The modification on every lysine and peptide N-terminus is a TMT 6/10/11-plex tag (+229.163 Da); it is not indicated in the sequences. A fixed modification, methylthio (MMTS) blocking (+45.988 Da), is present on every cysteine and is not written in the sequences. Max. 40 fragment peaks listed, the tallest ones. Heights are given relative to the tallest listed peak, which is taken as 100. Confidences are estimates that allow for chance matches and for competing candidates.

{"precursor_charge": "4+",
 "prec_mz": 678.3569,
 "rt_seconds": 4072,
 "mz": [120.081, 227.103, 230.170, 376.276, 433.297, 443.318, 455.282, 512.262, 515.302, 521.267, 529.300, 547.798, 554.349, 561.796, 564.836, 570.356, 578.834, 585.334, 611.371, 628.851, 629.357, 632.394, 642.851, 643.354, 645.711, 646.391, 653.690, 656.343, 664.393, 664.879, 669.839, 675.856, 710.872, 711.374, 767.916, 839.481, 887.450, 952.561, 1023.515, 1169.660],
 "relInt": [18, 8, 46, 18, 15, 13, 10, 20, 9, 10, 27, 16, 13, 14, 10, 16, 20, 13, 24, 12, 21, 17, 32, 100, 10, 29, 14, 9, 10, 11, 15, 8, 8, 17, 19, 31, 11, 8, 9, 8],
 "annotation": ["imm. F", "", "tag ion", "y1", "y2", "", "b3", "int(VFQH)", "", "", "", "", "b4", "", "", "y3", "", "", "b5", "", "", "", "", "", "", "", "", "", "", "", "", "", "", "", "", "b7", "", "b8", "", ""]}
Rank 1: GPAVGIDLGTTYSCVGVFQHGK
Confidence: probable, 90%
Modified residues: only the fixed ones; Formula: C115[13C]8H194N28[15N]2O34S2; Precursor mass error: -1.4 ppm; Share of listed intensity explained: 31%; Bonds covered: 8 of 21; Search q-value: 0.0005; Protein match: Heat shock cognate 71 kDa protein (Hspa8, P63017); Position in protein: 4-25

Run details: The sample material stems from Mus musculus. Experimental condition: strain: C57BL/6J; material: quadriceps muscle; extract: TiO2 phosphopeptide enrichment (acetyl-lysine flow-through); sex: male; mixed groups: young, aged, aged + Corylin, pooled reference. The protease here was trypsin. Acquisition was done on Orbitrap Fusion Lumos.